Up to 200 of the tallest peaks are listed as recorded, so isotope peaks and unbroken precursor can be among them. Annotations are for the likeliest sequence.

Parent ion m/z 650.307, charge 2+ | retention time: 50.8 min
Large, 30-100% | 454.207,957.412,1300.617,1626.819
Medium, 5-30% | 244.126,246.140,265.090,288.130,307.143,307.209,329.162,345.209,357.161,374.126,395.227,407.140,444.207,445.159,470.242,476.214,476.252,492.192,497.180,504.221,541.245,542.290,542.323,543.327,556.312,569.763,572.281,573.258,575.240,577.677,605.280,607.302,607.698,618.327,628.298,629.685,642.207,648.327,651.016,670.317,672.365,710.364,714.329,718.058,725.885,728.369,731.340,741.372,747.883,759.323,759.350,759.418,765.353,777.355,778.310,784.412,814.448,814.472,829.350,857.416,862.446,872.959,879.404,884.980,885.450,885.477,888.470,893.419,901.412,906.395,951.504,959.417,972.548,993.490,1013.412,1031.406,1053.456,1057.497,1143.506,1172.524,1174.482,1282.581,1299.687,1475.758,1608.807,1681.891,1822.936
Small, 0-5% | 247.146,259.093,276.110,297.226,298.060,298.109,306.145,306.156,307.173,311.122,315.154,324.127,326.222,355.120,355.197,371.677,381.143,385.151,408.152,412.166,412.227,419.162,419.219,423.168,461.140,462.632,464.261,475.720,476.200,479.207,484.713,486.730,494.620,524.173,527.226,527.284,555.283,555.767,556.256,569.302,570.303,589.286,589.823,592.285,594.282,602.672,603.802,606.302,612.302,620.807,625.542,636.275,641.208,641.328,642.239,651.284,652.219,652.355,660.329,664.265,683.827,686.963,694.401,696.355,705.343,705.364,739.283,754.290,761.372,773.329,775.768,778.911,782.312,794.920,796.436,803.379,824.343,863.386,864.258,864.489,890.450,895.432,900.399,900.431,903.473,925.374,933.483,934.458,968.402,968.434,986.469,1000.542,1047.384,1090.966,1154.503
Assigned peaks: y2+ at 307.143, y3+ at 454.207, y5+ at 714.329, y6+ at 829.350, y7+ at 900.399, y8+ at 957.412, y8++ at 479.207, y10+ at 1143.506, b3+ at 244.126, y6-CH4SO+ at 765.353
Best hit: GVSVGADM[Oxidation]LFC[Carbamidomethyl]K
Estimated confidence: very likely
Modifications: oxidation on M8 and carbamidomethylation on C11 | Molecular formula: C55H90N14O18S2 | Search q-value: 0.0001 | Protein: renin (LOC109070272, A0A8C2DGM7) | Protein positions: 264-275
Probably mixed in: KPVAFTNEIHPVC[Carbamidomethyl]LPTK, 3+, precursor 651.02. Ions: y3+ at 345.209, b5+ at 543.327, y5+ at 618.327, y7+ at 814.448, y8+ at 951.504, b9+ at 1000.542, y14+ at 1626.819, y16+ at 1822.936

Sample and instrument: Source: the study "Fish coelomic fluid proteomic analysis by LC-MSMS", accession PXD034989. The study characterises the proteome of rainbow trout coelomic fluid and looks for proteins that explain why salmonid eggs stay viable after ovulation. Coelomic fluid from three salmonid species was compared with ovarian fluid from non-salmonid fishes. Rainbow trout coelomic fluid was also fractionated by gel filtration and anion exchange, and the fractions that preserved egg viability were analysed. Digest: trypsin. The instrument used was timsTOF Pro.